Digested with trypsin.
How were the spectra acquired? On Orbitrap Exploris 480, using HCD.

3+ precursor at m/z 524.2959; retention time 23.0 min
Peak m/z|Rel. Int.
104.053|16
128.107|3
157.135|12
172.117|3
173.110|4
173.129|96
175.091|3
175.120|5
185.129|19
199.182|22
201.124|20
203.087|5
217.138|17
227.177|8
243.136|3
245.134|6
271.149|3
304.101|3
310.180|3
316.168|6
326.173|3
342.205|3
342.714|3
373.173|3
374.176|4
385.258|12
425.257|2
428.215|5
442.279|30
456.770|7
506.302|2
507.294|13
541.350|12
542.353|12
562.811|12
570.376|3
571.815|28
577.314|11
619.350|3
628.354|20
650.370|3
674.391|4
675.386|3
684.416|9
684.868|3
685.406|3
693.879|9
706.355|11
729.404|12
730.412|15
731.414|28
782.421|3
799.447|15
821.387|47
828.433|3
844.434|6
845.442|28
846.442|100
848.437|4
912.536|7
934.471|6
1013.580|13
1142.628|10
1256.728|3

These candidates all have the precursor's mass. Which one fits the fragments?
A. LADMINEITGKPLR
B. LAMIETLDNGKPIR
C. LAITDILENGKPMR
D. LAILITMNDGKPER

Pick B, LAMIETLDNGKPIR. Count the b and y ions that match: 6 for A, 17 for B, 4 for C and 4 for D.

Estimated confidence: 95%
Ions assigned: immonium M 104.053 | a2 157.135 | y1 175.120 | b2 185.129 | b3 316.168 | y6^2+ 342.714 | internal MIE 374.176 | y3 385.258 | y8^2+ 456.770 | y9^2+ 507.294 | y10-H2O^2+ 562.811 | y5 570.376 | y10^2+ 571.815 | y11-H2O^2+ 619.350 | y11^2+ 628.354 | y6 684.416 | y12-H2O^2+ 684.868 | y12^2+ 693.879 | y13^2+ 729.404 | y7-NH3 782.421 | y7 799.447 | y8 912.536 | y9 1013.580 | y10 1142.628
Probable co-eluting peptide: LLDEGMLTR [z=2] - b2 227.177 | b3 342.205 | y5 577.314 | y6 706.355 | y7 821.387 | y8 934.471